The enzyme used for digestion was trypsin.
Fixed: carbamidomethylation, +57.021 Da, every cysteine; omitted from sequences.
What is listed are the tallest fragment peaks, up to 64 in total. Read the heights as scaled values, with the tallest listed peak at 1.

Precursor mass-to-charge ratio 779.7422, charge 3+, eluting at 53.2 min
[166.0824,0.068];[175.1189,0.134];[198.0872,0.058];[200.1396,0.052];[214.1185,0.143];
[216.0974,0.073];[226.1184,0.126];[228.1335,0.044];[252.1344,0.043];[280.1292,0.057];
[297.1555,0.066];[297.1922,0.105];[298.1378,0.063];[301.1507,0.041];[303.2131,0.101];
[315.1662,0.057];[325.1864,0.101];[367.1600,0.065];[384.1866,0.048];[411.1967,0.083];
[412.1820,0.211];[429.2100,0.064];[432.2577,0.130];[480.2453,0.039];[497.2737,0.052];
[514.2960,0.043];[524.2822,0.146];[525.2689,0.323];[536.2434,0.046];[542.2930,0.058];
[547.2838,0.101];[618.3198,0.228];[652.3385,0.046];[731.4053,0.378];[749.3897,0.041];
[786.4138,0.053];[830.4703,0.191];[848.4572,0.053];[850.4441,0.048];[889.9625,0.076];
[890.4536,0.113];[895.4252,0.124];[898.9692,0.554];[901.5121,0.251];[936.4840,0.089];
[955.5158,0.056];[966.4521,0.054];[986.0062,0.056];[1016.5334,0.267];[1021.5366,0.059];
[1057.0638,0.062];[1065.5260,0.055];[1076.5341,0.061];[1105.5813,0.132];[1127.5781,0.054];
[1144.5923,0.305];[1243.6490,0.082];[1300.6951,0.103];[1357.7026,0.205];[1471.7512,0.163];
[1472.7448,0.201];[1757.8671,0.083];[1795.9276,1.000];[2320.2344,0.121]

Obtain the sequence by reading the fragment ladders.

The uncharged mass of the precursor at m/z 779.7422 (3+) is 2336.205 Da.

Beginning at water plus a proton (19.018), read the y ions from the C-terminus:
y1 175.1189: +156.1011 = R
y2 303.2131: +128.0942 = K
y3 432.2577: +129.0446 = E
y4 547.2838: +115.0261 = D
y5 618.3198: +71.0360 = A
y6 731.4053: +113.0855 = L/I
y7 830.4703: +99.0650 = V
y8 901.5121: +71.0418 = A
y9 1016.5334: +115.0213 = D
y10 1144.5923: +128.0589 = Q
y11 1243.6490: +99.0567 = V
y? 1357.7026: +114.0536 = a gap consistent with N, or G + G
y? 1471.7512: +114.0486 = N
y? 1795.9276: +324.1764 = a stretch that the mass alone does not identify
From the last y ion to the whole peptide (MH+): 541.28 = a stretch that the mass alone does not identify

b ladder as read from the N-terminus, with a proton (1.007) as the base:
b2 216.0974: +215.0901 = possibly N + T, or Q + S
b3 315.1662: +99.0688 = V
b4 429.2100: +114.0438 = N
b5 542.2930: +113.0830 = L/I

Partial sequence: [215.0901 Da]VNL[324.1764 Da]N[114.0536 Da]VQDAVLADEKR. Read L as L or I.

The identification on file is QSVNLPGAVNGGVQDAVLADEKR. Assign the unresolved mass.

- QS: calculated 215.091, observed 215.0901
- PGAV: calculated 324.180, observed 324.1764
- GG: calculated 114.043, observed 114.0536
Peptide mass: 2336.208 Da (calculated).

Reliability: 99%
What each peak is: [(175.1189, "y1"), (198.0872, "b2-H2O"), (200.1396, "NL-CO internal"), (214.1185, "VN internal"), (216.0974, "b2"), (226.1184, "PGA internal"), (228.1335, "NL internal"), (297.1555, "b3-H2O"), (298.1378, "b3-NH3"), (301.1507, "y5-NH3++"), (303.2131, "y2"), (315.1662, "b3"), (325.1864, "NLP internal"), (411.1967, "b4-H2O"), (412.1820, "b4-NH3"), (429.2100, "b4"), (432.2577, "y3"), (514.2960, "a5"), (524.2822, "b5-H2O"), (525.2689, "b5-NH3"), (542.2930, "b5"), (547.2838, "y4"), (618.3198, "y5"), (731.4053, "y6"), (749.3897, "b8-H2O"), (830.4703, "y7"), (848.4572, "b9-H2O"), (889.9625, "y18-NH3++"), (901.5121, "y8"), (1016.5334, "y9"), (1076.5341, "b12-H2O"), (1127.5781, "y10-NH3"), (1144.5923, "y10"), (1243.6490, "y11"), (1300.6951, "y12"), (1357.7026, "y13"), (1471.7512, "y14"), (1472.7448, "y14 isotope"), (1795.9276, "y18")]